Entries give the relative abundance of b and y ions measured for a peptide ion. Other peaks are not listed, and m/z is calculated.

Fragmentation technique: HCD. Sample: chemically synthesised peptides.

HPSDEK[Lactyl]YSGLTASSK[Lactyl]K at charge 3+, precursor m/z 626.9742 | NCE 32
<pre>
118.063 / 1 (b(2)++)
147.113 / 34 (y(1))
219.093 / 1 (b(4)++)
235.119 / 43 (b(2))
322.151 / 6 (b(3))
347.193 / 8 (y(6)++)
347.229 / 26 (y(2))
383.672 / 29 (b(6)++)
403.735 / 1 (y(7)++)
434.261 / 24 (y(3))
437.178 / 1 (b(4))
465.204 / 13 (b(7)++)
475.761 / 1 (y(9)++)
508.720 / 7 (b(8)++)
521.293 / 79 (y(4))
537.230 / 11 (b(9)++)
566.221 / 12 (b(5))
592.330 / 65 (y(5))
593.772 / 1 (b(10)++)
644.296 / 9 (b(11)++)
657.351 / 3 (y(11)++)
693.378 / 100 (y(6))
723.331 / 2 (b(13)++)
766.337 / 60 (b(6))
806.462 / 13 (y(7))
863.483 / 26 (y(8))
866.905 / 2 (b(15)++)
929.400 / 13 (b(7))
950.515 / 39 (y(9))
1016.432 / 3 (b(8))
1073.453 / 47 (b(9))
1113.579 / 8 (y(10))
1186.537 / 5 (b(10))
</pre>

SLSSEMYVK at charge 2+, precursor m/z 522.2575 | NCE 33
<pre>
147.113 / 14 (y(1))
201.123 / 30 (b(2))
246.181 / 12 (y(2))
288.155 / 3 (b(3))
409.245 / 13 (y(3))
540.285 / 12 (y(4))
669.328 / 7 (y(5))
756.360 / 17 (y(6))
843.392 / 100 (y(7))
956.476 / 1 (y(8))
</pre>

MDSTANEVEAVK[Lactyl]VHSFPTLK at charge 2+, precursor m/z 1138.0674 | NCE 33
<pre>
147.113 / 11 (y(1))
247.075 / 34 (b(2))
260.197 / 13 (y(2))
334.107 / 12 (b(3))
361.245 / 5 (y(3))
435.154 / 9 (b(4))
458.297 / 91 (y(4))
506.192 / 9 (b(5))
605.366 / 35 (y(5))
620.234 / 11 (b(6))
692.398 / 46 (y(6))
714.398 / 4 (y(12)++)
749.277 / 33 (b(7))
829.457 / 99 (y(7))
848.345 / 10 (b(8))
920.994 / 4 (y(16)++)
928.525 / 57 (y(8))
971.518 / 5 (y(17)++)
977.388 / 3 (b(9))
1015.034 / 5 (y(18)++)
1048.425 / 8 (b(10))
1128.641 / 73 (y(9))
1147.494 / 4 (b(11))
1227.710 / 46 (y(10))
1298.747 / 62 (y(11))
1427.789 / 100 (y(12))
1526.858 / 49 (y(13))
1583.737 / 6 (b(14))
1655.900 / 17 (y(14))
1769.943 / 24 (y(15))
1840.980 / 10 (y(16))
</pre>

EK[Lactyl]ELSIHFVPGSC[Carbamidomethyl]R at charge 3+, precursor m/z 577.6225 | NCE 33
<pre>
175.119 / 59 (y(1))
330.166 / 100 (b(2))
455.237 / 52 (b(7)++)
459.209 / 26 (b(3))
479.203 / 19 (y(4))
528.772 / 15 (b(8)++)
572.293 / 9 (b(4))
578.306 / 59 (b(9)++)
659.325 / 8 (b(5))
909.468 / 28 (b(7))
1056.536 / 13 (b(8))
</pre>

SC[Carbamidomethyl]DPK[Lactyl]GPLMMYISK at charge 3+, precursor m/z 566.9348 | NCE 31
<pre>
147.113 / 44 (y(1))
174.118 / 1 (y(3)++)
234.145 / 96 (y(2))
255.650 / 1 (y(4)++)
321.170 / 7 (y(5)++)
347.229 / 37 (y(3))
359.147 / 6 (b(6)++)
386.690 / 13 (y(6)++)
407.674 / 5 (b(7)++)
491.759 / 16 (y(8)++)
510.292 / 77 (y(4))
520.269 / 8 (y(9)++)
641.333 / 100 (y(5))
668.854 / 13 (y(11)++)
717.287 / 21 (b(6))
726.367 / 3 (y(12)++)
772.373 / 94 (y(6))
814.340 / 6 (b(7))
885.457 / 58 (y(7))
982.510 / 58 (y(8))
1039.531 / 30 (y(9))
1239.648 / 2 (y(10))
</pre>

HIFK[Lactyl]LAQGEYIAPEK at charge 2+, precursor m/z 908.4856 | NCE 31
<pre>
147.113 / 79 (y(1))
251.150 / 68 (b(2))
276.155 / 23 (y(2))
373.208 / 100 (y(3))
398.219 / 12 (b(3))
444.245 / 50 (y(4))
484.272 / 6 (b(8)++)
557.329 / 10 (y(5))
598.335 / 18 (b(4))
630.325 / 12 (b(10)++)
711.419 / 18 (b(5))
720.393 / 17 (y(6))
782.456 / 10 (b(6))
906.457 / 14 (y(8))
1034.515 / 36 (y(9))
1105.552 / 9 (y(10))
1218.636 / 2 (y(11))
</pre>

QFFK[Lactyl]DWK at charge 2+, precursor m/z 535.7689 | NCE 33
<pre>
147.113 / 32 (y(1))
276.134 / 4 (b(2))
324.671 / 2 (y(4)++)
333.192 / 100 (y(2))
398.205 / 9 (y(5)++)
423.203 / 4 (b(3))
448.219 / 36 (y(3))
648.335 / 50 (y(4))
795.404 / 52 (y(5))
924.425 / 3 (b(6))
942.472 / 8 (y(6))
</pre>

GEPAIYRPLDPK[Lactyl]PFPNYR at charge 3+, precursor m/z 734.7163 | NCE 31
<pre>
175.119 / 11 (y(1))
187.071 / 17 (b(2))
275.143 / 3 (y(4)++)
284.124 / 5 (b(3))
338.182 / 2 (y(2))
348.677 / 1 (y(5)++)
355.161 / 9 (b(4))
394.208 / 1 (b(7)++)
397.203 / 14 (y(6)++)
452.225 / 1 (y(3))
468.245 / 5 (b(5))
497.261 / 2 (y(7)++)
545.788 / 13 (y(8)++)
549.278 / 25 (y(4))
603.301 / 3 (y(9)++)
631.309 / 1 (b(6))
696.346 / 6 (y(5))
705.375 / 2 (b(12)++)
708.370 / 1 (y(11)++)
786.420 / 3 (y(12)++)
787.410 / 1 (b(7))
793.399 / 100 (y(6))
867.952 / 19 (y(13)++)
884.462 / 1 (b(8))
924.494 / 20 (y(14)++)
960.012 / 9 (y(15)++)
993.515 / 1 (y(7))
997.547 / 1 (b(9))
1008.539 / 7 (y(16)++)
1090.568 / 6 (y(8))
1112.573 / 2 (b(10))
1205.595 / 1 (y(9))
</pre>

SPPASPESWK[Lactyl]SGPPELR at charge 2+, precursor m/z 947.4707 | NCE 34
<pre>
175.119 / 100 (y(1))
185.092 / 70 (b(2))
288.203 / 24 (y(2))
353.182 / 34 (b(4))
440.214 / 20 (b(5))
611.351 / 25 (y(5))
668.373 / 28 (y(6))
755.405 / 40 (y(7))
939.421 / 23 (b(9))
1228.632 / 22 (y(10))
1454.727 / 40 (y(12))
</pre>